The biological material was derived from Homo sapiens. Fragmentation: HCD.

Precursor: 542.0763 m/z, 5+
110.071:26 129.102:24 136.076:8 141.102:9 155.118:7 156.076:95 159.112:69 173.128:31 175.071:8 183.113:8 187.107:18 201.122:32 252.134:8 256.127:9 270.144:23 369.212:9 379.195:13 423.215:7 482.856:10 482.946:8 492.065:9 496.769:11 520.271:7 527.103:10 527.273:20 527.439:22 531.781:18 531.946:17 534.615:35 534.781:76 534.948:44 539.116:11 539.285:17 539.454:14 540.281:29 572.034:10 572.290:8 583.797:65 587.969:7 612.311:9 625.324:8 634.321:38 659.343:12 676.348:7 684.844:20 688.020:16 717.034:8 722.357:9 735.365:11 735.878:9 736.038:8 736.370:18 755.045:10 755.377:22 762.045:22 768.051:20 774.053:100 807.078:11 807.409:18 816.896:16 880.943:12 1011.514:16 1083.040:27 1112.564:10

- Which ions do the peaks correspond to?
  - 156.076: y1+
- 496.769: y8++
- 540.281: y9++
- 583.797: y10++
- 634.321: y11++
- 423.215: y11+++
- 684.844: y12++
- 735.365: y13++
- 816.896: y14++
- 880.943: y15++
- 625.324: y16+++
- 688.020: y18+++
- 717.034: y19+++
- 736.038: y20+++
- 755.045: y21+++
- 774.053: y22+++
- 807.078: y23+++
- 201.122: b2+
- 183.113: b2-H2O+
- 270.144: b3-H2O+
- 369.212: b4-H2O+
- 173.128: a2+
- 159.112: SV-CO internal
- 175.071: SS internal
- 187.107: SV internal
- 379.195: KSY internal
- 110.071: imm(H)
- 136.076: imm(Y)
- 736.370: y20+++ iso1
- 755.377: y21+++ iso1
- 807.409: y23+++ iso1

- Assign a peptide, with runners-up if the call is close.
  - LSSVGGGSSTIKYTTTSSSSRKSYKH (confidence 0.99)

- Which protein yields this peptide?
  Keratin, type II cytoskeletal 6A (KRT6A, P02538), residues 539 to 564 (shared; other genes: 2).

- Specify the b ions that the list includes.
  b2.

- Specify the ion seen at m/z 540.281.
  m/z 540.281 is identified as y9++, representing the last 9 residues (SSSRKSYKH), charge 2+.

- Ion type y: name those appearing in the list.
  y1, y8, y9, y10, y11, y12, y13, y14, y15, y16, y18, y19, y20, y21, y22 and y23.